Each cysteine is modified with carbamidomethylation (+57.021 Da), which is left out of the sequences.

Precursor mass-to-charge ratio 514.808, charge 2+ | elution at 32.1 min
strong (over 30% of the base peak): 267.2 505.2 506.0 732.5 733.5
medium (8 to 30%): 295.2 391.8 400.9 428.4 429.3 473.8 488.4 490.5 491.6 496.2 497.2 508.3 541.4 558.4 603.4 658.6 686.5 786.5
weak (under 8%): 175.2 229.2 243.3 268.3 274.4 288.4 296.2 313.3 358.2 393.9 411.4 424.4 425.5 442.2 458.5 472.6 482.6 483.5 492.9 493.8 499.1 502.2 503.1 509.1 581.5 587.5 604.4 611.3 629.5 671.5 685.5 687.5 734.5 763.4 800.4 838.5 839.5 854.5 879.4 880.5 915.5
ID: IEQAVSLLR
How sure: high, 99%
Calculated monoisotopic mass: 1027.6026 Da | Backbone bonds with an ion: 7 of 8 | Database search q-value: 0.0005 | Measured neutral mass: 1027.601 Da
Assignments: y1 175.2, b2 243.3, y2 288.4, b4-H2O 424.4, y4 488.4, b5 541.4, y5 587.5, y6 658.6, y7 786.5, b8 854.5, y8 915.5

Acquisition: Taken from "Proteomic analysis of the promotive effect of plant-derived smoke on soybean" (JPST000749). Sample conditions: organism: Glycine max (soybean). Enzyme used for proteolysis: trypsin. MS used: LTQ Orbitrap. Low-resolution MS/MS; allow 0.5 m/z on fragment masses.